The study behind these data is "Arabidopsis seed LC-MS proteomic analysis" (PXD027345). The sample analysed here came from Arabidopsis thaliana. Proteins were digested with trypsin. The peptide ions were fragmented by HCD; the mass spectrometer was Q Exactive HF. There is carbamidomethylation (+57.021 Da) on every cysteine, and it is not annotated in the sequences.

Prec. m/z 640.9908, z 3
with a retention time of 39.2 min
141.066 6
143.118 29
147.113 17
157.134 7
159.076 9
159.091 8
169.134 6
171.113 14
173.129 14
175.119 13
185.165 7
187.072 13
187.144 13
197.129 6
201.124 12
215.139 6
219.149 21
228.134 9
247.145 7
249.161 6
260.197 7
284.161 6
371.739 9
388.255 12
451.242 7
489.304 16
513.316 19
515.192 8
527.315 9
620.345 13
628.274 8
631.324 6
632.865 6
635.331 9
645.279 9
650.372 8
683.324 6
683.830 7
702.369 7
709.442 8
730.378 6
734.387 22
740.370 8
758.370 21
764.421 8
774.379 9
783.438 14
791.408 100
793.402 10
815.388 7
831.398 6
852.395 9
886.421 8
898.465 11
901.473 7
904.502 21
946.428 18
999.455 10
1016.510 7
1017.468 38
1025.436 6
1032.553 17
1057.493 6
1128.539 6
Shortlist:
* GEEGKGSIMGALGNMTGAIK, probability 0.99
Calculated monoisotopic mass: 1919.9445 Da
Share of listed intensity explained: 52%
Bonds covered: 13 of 19
Measured neutral mass: 1919.951 Da
Interpreted peaks: 143.118: internal LG-CO; 147.113: y1; 159.076: a2; 171.113: internal LG; 173.129: internal SI-CO; 187.072: b2; 201.124: internal SI; 260.197: y2; 388.255: y4; 489.304: y5; 620.345: y6; 645.279: b7; 730.378: a8; 734.387: y7; 758.370: b8; 774.379: y8-NH3; 791.408: y8; 946.428: b10; 999.455: b11-H2O; 1017.468: b11; 1032.553: y11